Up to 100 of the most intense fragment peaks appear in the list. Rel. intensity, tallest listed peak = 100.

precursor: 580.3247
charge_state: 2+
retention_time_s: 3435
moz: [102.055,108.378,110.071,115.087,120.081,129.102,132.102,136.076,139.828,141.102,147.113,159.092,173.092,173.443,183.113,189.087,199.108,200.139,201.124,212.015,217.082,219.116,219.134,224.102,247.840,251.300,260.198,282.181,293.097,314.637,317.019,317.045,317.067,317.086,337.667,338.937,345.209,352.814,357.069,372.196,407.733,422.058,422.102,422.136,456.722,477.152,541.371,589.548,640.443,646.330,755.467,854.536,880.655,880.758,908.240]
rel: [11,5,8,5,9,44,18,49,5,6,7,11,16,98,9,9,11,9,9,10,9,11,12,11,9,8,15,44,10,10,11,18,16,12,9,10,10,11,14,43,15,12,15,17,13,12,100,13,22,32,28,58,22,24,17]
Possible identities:
1) GTM(+15.99)VDVPALIK [very strong, 99%]
Mods: oxidation on M3
Theoretical neutral mass: 1158.6318 Da
Precursor mass error: +2.6 ppm
Share of listed intensity explained: 31%
Cleavages seen: 6 of 10
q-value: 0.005
Organism: Homo sapiens
Neutral mass: 1158.635 Da
Residues the ladder does not order: G1-M3, P7-L9
Explained peaks: 147.113 -> y1, 260.198 -> y2, 541.371 -> y5, 640.443 -> y6, 755.467 -> y7, 854.536 -> y8, 129.102 -> y1-H2O, 282.181 -> internal PAL

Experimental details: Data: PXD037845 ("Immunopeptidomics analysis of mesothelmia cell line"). Organism of origin: Homo sapiens. Proteolytic digestion was not part of the sample preparation. Spectra were acquired on Orbitrap Fusion.